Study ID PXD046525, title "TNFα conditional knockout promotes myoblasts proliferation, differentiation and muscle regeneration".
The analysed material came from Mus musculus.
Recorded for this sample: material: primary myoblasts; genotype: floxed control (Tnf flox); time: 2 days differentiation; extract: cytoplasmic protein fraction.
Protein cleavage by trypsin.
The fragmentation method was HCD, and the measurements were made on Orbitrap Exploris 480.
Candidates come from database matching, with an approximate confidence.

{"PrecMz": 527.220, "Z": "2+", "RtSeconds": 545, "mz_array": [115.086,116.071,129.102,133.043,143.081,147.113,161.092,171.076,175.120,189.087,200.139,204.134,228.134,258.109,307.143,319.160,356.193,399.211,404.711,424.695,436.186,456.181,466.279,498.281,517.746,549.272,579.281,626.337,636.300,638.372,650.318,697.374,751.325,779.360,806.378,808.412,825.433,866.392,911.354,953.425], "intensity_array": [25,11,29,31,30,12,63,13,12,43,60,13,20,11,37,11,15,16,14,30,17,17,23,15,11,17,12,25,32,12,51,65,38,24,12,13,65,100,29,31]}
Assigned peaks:
mz,ion
751.325,y7
636.300,y6
133.043,immonium C(cam)
143.081,b2
129.102,y1-H2O
911.354,y8
115.086,a2
456.181,y8 2+
204.134,y2
579.281,y5
147.113,y1
319.160,y3
Possible peptides:
- AAC(+57.02)N(+0.98)GPYDGK, 99%
Molecular formula: C43H64N12O17S
Theoretical neutral mass: 1052.4233 Da
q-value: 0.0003
Protein match: Glyoxalase domain-containing protein 4 (Glod4, Q9CPV4)
Species: Mus musculus
Precursor neutral mass: 1052.425 Da
Residues the ladder does not order: P6-Y7